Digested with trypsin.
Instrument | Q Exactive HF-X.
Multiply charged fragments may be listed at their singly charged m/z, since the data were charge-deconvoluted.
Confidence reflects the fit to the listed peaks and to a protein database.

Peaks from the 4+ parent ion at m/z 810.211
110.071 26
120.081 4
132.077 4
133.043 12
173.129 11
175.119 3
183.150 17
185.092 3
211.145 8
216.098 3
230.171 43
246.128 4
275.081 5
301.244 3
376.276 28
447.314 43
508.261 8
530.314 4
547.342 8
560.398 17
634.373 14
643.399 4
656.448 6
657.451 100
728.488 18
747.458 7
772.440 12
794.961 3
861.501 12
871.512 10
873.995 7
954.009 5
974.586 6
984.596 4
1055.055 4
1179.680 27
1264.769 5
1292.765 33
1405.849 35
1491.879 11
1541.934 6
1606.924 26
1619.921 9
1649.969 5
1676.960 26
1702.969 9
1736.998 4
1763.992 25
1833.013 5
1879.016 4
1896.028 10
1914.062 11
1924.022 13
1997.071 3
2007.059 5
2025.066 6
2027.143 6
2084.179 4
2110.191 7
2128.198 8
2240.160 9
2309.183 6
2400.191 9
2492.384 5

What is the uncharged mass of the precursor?
Taking the proton mass 1.00728 off the m/z and then multiplying by 4 gives 3236.815 Da.

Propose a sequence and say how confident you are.
(+229.16)-VSGGLEVLAEK(+229.16)C(+57.02)PNLTHLNLSGNK(+229.16)
Reliability: 99%

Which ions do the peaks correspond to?
imm H = 110.071 | imm C(cam) = 133.043 | tag ion = 230.171 | a1 = 301.244 | y1 = 376.276 | b4 = 530.314 | y3 = 547.342 | y4 = 634.373 | b5 = 643.399 | y5 = 747.458 | b6 = 772.440 | y6 = 861.501 | b7 = 871.512 | y7 = 974.586 | b8 = 984.596 | b11 = 1541.934 | b14-NH3 = 1896.028

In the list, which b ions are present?
b4, b5, b6, b7, b8 and b11.